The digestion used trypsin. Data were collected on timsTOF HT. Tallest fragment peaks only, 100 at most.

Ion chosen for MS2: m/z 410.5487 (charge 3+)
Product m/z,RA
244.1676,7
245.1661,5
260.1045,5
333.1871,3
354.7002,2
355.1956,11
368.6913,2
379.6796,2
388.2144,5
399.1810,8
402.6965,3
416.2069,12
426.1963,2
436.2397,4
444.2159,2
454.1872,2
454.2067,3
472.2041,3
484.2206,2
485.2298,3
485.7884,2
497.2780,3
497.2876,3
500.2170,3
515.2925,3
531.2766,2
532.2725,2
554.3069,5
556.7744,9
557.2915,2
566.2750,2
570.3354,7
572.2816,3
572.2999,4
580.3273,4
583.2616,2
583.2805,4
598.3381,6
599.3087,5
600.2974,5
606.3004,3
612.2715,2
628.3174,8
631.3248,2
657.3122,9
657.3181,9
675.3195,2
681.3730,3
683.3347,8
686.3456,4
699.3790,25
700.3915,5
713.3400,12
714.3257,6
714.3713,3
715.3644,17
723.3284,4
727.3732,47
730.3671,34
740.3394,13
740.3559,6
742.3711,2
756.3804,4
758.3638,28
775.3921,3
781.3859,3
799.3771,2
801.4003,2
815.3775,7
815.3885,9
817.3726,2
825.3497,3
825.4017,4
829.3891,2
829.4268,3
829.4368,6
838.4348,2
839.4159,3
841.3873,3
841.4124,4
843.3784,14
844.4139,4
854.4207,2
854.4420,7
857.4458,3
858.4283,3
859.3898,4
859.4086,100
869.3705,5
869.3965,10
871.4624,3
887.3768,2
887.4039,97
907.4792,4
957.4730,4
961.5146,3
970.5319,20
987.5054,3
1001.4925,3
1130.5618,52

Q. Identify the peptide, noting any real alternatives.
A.
1. VC[Carbamidomethyl]VRPSGTEPK (confidence 99%)

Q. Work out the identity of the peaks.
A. 244.1676 [y2] | 260.1045 [b2] | 355.1956 [y3-18] | 436.2397 [y8^2] | 485.2298 [b9-17^2] | 531.2766 [y5] | 556.7744 [y10-18^2] | 600.2974 [y6-18] | 715.3644 [y7] | 756.3804 [b7] | 839.4159 [b8-18] | 854.4420 [y8-17] | 871.4624 [y8] | 970.5319 [y9] | 1130.5618 [y10]

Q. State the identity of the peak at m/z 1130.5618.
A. The ion y10 accounts for m/z 1130.5618: the last 10 residues (CVRPSGTEPK), charge 1+.

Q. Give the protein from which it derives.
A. Phospho-sugar mutase (D1632_11660, A0A3M7L8J5), residues 523 to 533; the same sequence is also encoded elsewhere (other genes: 1).